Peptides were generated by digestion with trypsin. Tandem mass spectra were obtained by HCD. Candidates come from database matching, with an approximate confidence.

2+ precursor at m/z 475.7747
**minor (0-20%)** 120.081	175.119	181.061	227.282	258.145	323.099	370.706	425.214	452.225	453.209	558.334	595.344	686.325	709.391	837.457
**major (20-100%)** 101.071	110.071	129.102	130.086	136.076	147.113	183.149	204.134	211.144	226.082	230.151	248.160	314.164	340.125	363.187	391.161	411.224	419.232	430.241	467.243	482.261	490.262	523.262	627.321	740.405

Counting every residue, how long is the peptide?
10 residues in total.

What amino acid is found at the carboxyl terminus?
Lysine, written K.

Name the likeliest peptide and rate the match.
LPLHASGAGK
Conf.: 99%
Could also be: none found

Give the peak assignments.
immonium H at 110.071, y1-H2O at 129.102, y1-NH3 at 130.086, y1 at 147.113, a2 at 183.149, y2 at 204.134, b2 at 211.144, y3-NH3 at 258.145, y7²⁺ at 314.164, y8²⁺ at 370.706, y6 at 490.262, y7 at 627.321, y8 at 740.405, y9 at 837.457

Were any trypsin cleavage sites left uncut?
It has none.

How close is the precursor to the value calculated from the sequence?
The calculated m/z comes out at 475.7745, for an error of +0.3 ppm.

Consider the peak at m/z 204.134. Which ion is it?
Ion y2 is the peak at m/z 204.134: the last 2 residues (GK), charge 1+.